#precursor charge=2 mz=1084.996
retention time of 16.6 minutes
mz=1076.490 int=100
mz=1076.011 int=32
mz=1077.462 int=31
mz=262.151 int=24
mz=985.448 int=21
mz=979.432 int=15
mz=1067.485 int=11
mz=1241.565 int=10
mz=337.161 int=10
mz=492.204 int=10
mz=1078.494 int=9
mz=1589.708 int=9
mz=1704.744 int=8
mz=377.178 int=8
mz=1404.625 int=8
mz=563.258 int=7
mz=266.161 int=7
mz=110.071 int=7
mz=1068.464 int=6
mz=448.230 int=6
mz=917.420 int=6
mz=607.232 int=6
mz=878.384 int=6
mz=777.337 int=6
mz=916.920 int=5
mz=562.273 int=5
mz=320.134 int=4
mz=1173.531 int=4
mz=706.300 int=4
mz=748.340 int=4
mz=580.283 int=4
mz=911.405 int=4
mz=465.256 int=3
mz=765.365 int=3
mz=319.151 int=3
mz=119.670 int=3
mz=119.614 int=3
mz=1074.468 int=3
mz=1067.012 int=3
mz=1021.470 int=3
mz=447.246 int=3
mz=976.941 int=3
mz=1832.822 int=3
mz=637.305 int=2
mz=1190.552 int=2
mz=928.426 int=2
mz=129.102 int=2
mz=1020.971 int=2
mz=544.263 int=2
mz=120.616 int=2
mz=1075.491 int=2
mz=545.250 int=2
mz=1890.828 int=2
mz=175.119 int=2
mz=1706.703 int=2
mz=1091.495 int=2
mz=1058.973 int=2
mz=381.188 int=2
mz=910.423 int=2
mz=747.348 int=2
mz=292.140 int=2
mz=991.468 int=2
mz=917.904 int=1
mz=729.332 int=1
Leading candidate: QAHKDGQYYVTTAVDDDSR, probability 0.99
PTMs: none
Intensity explained: 77%
Precursor neutral mass: 2167.977 Da
Order not fixed by the main ion series: none
Interpreted peaks: H immonium 110.07, y1 175.12, y2 262.15, HK internal 266.16, b3-H2O 319.15, b3-NH3 320.13, b3 337.16, y3 377.18, HKD internal 381.19, b4-H2O 447.25, b4-NH3 448.23, b4 465.26, y4 492.20, b5-H2O 562.27, b5-NH3 563.26, b5 580.28, y5 607.23, b6 637.31, y6 706.30, b7-H2O 747.35, b7-NH3 748.34, b7 765.37, y7 777.34, y8 878.38, b8-H2O 910.42, b8-NH3 911.41, y16++ 916.92, y16++ isotope 917.42, b8 928.43, y17-NH3++ 976.94, y9 979.43, y17++ 985.45, y18++ 1020.97, y18++ isotope 1021.47, b9-NH3 1074.47, p-NH3++ 1076.49, y10 1078.49, b9 1091.50, b10-NH3 1173.53, b10 1190.55, y11 1241.57, y12 1404.63, y14 1589.71, y15 1704.74, y16 1832.82, b17-NH3 1890.83

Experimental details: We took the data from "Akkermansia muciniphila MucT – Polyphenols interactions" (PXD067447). The sample was prepared from Akkermansia muciniphila ATCC BAA-835. Sample conditions: strain: MucT (ATCC BAA-835); material: cells; medium: basal medium; treatment: vehicle control; time: 21 h. The peptides come from proteins digested with trypsin. The instrument was Orbitrap Exploris 480, and the fragmentation method was HCD.